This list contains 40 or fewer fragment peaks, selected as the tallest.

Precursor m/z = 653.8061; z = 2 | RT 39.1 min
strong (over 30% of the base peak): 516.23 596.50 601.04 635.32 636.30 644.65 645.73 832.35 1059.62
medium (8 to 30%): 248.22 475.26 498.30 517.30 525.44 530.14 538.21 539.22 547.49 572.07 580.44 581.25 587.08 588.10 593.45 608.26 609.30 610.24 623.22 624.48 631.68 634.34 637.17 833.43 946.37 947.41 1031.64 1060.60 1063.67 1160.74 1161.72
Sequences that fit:
  DRENMGENITK: confident, 99%
Formula: C51H87N17O21S | Monoisotopic mass: 1305.5983 Da | Mass error: -0.5 ppm | Matched intensity: 37% | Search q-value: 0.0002 | Measured neutral mass: 1305.598 Da | Residues the ladder does not order: R2-E7, T10-K11
Matched peaks: {"248.22": "y2", "475.26": "y4", "596.50": "y10²⁺", "832.35": "b7", "946.37": "b8", "1059.62": "b9", "498.30": "b4-NH3", "644.65": "parent-H2O²⁺", "833.43": "b7 13C", "947.41": "b8 13C", "1060.60": "b9 13C"}

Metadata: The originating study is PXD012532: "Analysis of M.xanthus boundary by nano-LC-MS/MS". Sample from Myxococcus xanthus DK 1622. Sample details: strain: DK1622; material: colony cells from interaction zone; medium: CTT agar (1.5%); pairing: wild type with wild type (non-boundary); genotype: wild type. The digesting enzyme was trypsin. Mass spectrometer: LTQ Orbitrap Velos. Fragmentation method: CID. Low-resolution MS/MS; allow 0.5 m/z on fragment masses.